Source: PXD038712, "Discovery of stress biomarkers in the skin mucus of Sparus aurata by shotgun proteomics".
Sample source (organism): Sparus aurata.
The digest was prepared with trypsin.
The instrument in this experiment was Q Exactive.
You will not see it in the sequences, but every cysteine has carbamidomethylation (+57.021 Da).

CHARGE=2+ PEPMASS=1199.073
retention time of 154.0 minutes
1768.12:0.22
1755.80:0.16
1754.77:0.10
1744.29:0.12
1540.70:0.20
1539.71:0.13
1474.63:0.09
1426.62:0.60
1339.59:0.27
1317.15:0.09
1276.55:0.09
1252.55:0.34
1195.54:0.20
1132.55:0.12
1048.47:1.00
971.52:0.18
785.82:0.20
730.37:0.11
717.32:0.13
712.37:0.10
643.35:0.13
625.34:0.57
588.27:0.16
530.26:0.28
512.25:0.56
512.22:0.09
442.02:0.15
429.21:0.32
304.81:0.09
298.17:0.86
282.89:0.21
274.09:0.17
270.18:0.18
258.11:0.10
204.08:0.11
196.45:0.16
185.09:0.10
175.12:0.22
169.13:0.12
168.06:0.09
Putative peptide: [Acetyl]-AALMTLSQLSSGFPAYESYYR (confidence 0.99)
Theoretical neutral mass: 2396.1358 Da; Backbone bonds with an ion: 15 of 20; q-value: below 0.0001; Protein's organism: Sparus aurata; Precursor neutral mass: 2396.131 Da; Residues whose order the peaks leave open: A1-A2, P14-Y16, S18-Y20
Assignments:
175.12,y1
588.27,y4
717.32,y5
1048.47,y8
1195.54,y9
1252.55,y10
1339.59,y11
1426.62,y12
1539.71,y13
185.09,b2
298.17,b3
429.21,b4
530.26,b5
643.35,b6
730.37,b7
971.52,b9
512.25,b5-H2O
625.34,b6-H2O
712.37,b7-H2O
270.18,a3
1540.70,y13 13C